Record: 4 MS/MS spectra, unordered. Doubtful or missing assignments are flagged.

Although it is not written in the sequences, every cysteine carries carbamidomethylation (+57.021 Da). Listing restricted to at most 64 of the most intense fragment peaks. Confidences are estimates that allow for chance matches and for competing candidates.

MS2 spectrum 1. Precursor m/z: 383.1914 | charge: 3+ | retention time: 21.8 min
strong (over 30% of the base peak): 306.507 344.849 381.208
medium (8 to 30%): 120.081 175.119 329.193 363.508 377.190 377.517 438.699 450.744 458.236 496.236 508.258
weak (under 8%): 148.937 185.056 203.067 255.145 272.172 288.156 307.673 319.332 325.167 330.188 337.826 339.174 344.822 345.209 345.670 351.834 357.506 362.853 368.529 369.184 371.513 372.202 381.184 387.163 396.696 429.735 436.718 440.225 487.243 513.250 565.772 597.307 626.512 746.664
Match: DDRFREGPR [99%]
Identified fragments:
120.08 → immonium F
175.12 → y1+
203.07 → a2+
255.15 → y2-NH3+
272.17 → y2+
306.51 → y7+++
307.67 → y5++
329.19 → y3+
344.85 → y8+++
345.67 → b5++
372.20 → y6-H2O++
377.19 → precursor-H2O+++
377.52 → precursor-NH3+++
381.21 → y6++
387.16 → b3+
438.70 → b7++
440.23 → y4-H2O+
450.74 → y7-NH3++
458.24 → y4+
508.26 → y8-NH3++
597.31 → y5-NH3+

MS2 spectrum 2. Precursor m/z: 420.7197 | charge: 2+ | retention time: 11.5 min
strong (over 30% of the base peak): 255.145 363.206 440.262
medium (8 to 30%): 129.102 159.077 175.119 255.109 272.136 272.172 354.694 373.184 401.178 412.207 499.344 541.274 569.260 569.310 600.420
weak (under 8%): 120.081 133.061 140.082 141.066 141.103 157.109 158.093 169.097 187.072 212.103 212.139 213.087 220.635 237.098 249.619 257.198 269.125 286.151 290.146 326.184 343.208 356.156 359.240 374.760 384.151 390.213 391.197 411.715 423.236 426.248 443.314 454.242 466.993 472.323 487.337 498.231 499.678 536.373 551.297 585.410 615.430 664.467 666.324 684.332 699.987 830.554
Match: RDEPPAR [80%]
Identified fragments:
157.11 → y1-H2O+
158.09 → y1-NH3+
175.12 → y1+
220.64 → y4++
249.62 → b4++
255.11 → b2-NH3+
272.14 → b2+
326.18 → y3-NH3+
343.21 → y3+
373.18 → a3+
384.15 → b3-NH3+
401.18 → b3+
411.72 → precursor-H2O++
412.21 → precursor-NH3++
423.24 → y4-NH3+
440.26 → y4+
498.23 → b4+
551.30 → y5-H2O+
569.31 → y5+
666.32 → b6+
684.33 → y6+

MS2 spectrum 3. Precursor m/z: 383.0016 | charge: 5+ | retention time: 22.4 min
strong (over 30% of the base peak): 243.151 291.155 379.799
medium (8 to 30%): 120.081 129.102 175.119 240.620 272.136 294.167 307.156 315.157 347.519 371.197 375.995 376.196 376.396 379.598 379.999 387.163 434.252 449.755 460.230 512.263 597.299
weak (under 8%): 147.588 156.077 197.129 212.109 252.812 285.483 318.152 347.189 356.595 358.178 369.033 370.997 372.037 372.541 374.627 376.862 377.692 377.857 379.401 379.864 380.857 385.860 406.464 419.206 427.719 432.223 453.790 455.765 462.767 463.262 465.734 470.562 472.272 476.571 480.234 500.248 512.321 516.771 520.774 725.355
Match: DRFPPRRDDRDGPRR [99%]
Identified fragments:
120.08 → immonium F
175.12 → y1+
243.15 → y4++
252.81 → y6+++
272.14 → b2+
291.16 → y7+++
307.16 → b5++
347.52 → b8+++
379.40 → precursor-H2O^5
379.60 → precursor-NH3^5
379.80 → precursor-NH3^5 isotope
380.00 → precursor-NH3^5 2nd isotope
385.86 → b9+++
387.16 → int. RDD
419.21 → b3+
427.72 → y7-NH3++
463.26 → b7++
512.26 → b8-NH3++
520.77 → b8++

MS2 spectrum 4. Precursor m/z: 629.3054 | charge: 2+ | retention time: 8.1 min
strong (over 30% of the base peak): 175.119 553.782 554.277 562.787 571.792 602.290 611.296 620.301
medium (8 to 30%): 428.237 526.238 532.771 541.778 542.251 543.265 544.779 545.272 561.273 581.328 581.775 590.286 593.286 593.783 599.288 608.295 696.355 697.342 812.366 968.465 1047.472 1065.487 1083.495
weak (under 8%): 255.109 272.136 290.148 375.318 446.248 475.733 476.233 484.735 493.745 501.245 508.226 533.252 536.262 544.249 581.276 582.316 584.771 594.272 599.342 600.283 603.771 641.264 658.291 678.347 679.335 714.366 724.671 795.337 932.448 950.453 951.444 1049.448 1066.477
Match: DGPRRDDRDR [99%]
Identified fragments:
175.12 → y1+
272.14 → y2-H2O+
290.15 → y2+
428.24 → y3-H2O+
446.25 → y3+
475.73 → b8-H2O++
476.23 → b8-H2O++ isotope
484.74 → b8++
533.25 → b9-H2O++
542.25 → b9++
543.27 → y4-H2O+
544.25 → y4-NH3+
561.27 → y4+
562.79 → y9-H2O++
571.79 → y9++
582.32 → b5+
620.30 → precursor-H2O++
658.29 → y5-H2O+
679.34 → b6-H2O+
697.34 → b6+
795.34 → b7-NH3+
812.37 → b7+
950.45 → b8-H2O+
951.44 → b8-NH3+
968.47 → b8+
1065.49 → b9-H2O+
1066.48 → b9-NH3+
1083.50 → b9+

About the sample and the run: Sample: Trichoplusia ni. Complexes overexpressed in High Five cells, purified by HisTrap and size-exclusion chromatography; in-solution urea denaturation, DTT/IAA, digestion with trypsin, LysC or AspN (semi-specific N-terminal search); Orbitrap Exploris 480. Sample details: strain: High Five cells; material: purified recombinant human UBR4/KCMF1/CALM1 complex with copurified insect proteins; extract: HisTrap affinity and size-exclusion purification. The peptides come from proteins digested with Asp-N. Instrument = Orbitrap Exploris 480; fragmentation = HCD.